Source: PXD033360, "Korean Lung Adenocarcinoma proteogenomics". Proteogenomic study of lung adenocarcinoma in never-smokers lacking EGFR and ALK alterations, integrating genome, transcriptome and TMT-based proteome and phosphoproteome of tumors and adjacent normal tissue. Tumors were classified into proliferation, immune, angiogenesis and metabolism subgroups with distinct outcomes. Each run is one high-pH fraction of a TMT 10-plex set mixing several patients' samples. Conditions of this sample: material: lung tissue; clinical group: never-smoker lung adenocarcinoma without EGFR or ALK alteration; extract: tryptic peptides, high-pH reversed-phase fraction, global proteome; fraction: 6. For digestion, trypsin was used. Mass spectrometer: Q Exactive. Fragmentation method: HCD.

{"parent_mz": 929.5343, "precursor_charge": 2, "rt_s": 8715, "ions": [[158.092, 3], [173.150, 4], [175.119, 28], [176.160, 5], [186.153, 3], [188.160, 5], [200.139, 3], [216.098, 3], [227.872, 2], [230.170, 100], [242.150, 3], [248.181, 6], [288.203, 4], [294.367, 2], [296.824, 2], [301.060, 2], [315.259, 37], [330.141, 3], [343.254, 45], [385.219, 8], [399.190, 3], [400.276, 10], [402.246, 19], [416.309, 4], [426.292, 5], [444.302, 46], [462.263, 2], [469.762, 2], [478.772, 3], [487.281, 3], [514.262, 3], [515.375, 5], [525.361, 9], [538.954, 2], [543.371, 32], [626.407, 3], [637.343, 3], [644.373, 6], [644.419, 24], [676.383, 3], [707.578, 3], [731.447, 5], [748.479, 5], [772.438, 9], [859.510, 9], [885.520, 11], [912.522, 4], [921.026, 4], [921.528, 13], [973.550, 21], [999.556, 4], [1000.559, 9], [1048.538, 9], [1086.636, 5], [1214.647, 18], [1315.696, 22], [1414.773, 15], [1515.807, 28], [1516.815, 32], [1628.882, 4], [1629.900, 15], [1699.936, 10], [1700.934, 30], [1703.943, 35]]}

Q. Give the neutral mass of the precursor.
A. Subtract 1.00728 from the m/z and multiply the result by 2: 1857.054 Da.

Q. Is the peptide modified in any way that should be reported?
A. Yes; a TMT 6/10/11-plex tag on the N-terminus.

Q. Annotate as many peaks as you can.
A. y(1) +R at 175.119, y(2) +L at 288.203, y(3) +N at 402.246, y(5) +LE at 644.373, y(6) +Q at 772.438, y(7) +L at 885.520, y(8) +N at 999.556, y(10) +SQ at 1214.647, y(11) +T at 1315.696, y(12) +V at 1414.773, y(13) +T at 1515.807, b(1) +(+229.16)-L at 343.254, b(2) +T at 444.302, b(3) +V at 543.371, b(4) +T at 644.419, b(5) +S at 731.447, b(6) +Q at 859.510, b(7) +N at 973.550, b(8) +L at 1086.636, y(1)-NH3 at 158.092, y(3)-NH3 at 385.219, y(4)-NH3 at 514.262, b(2)-H2O at 426.292, b(3)-H2O at 525.361, b(4)-H2O at 626.407, a(1) at 315.259, a(2) at 416.309, a(3) at 515.375, prec-NH3²⁺ at 921.026, internal SQ at 216.098, internal LQ at 242.150, internal SQN at 330.141, intact tag at 230.170, y(13) isotope at 1516.815

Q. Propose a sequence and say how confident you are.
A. (+229.16)-LTVTSQNLQLENLR
Match confidence: 99%
Other possibilities: none

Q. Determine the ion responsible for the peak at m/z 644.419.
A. m/z 644.419 is b(4): the first 4 residues (LTVT), charge 1+.

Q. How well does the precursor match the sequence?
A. m/z (calc) = 929.5334; error = +1.0 ppm.

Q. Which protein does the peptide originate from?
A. HLA class II histocompatibility antigen gamma chain (CD74, P04233), residues 81 to 94.

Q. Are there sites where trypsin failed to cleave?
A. No missed cleavages.